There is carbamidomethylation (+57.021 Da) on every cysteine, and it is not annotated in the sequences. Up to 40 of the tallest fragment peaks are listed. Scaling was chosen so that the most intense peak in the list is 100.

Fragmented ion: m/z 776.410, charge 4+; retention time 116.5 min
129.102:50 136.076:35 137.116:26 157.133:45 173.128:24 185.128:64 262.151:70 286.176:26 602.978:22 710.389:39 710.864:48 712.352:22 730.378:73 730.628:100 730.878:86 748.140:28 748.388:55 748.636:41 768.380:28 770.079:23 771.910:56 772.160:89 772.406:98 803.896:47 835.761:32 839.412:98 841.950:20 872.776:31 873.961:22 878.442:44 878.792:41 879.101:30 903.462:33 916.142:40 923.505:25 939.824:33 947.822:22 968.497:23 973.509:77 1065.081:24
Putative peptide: LATALQKLEEAEKAADESERGMKVIESR 90%
Mods: none
Formula: C130H224N38O47S
Calculated monoisotopic mass: 3101.6027 Da
Cleavages seen: 13 of 27
From protein: Tropomyosin alpha-1 chain (TPM1, P09493)
Protein positions: 106-133
Organism: Homo sapiens
Order not shown by the fragments: K7-E9, E10-E12, E17-E26, S27-R28
Peaks accounted for: y2 at 262.151 | y12 2+ at 710.864 | y13 2+ at 768.380 | y14 2+ at 803.896 | y15 2+ at 839.412 | y16 2+ at 903.462 | y19 3+ at 712.352 | y22 3+ at 835.761 | y23 3+ at 878.442 | y24 3+ at 916.142 | y25 3+ at 939.824 | y26 3+ at 973.509 | y26 4+ at 730.378 | y27 4+ at 748.140 | b2 at 185.128 | b3 at 286.176 | b16 2+ at 841.950 | b26 3+ at 947.822 | a2 at 157.133 | precursor-H2O 4+ at 771.910 | precursor-NH3 4+ at 772.160 | y26 4+ isotope at 730.628 | y26 4+ 2nd isotope at 730.878 | y27 4+ isotope at 748.388 | y27 4+ 2nd isotope at 748.636 | precursor-NH3 4+ isotope at 772.406

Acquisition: The sample was obtained from Homo sapiens. Conditions of this sample: material: prostate tissue, FFPE radical prostatectomy; extract: whole cell protein extract, FASP digest; method: super-SILAC spike-in, SAX fractionation, Q Exactive. Enzyme used for proteolysis: trypsin. Dissociation method: HCD.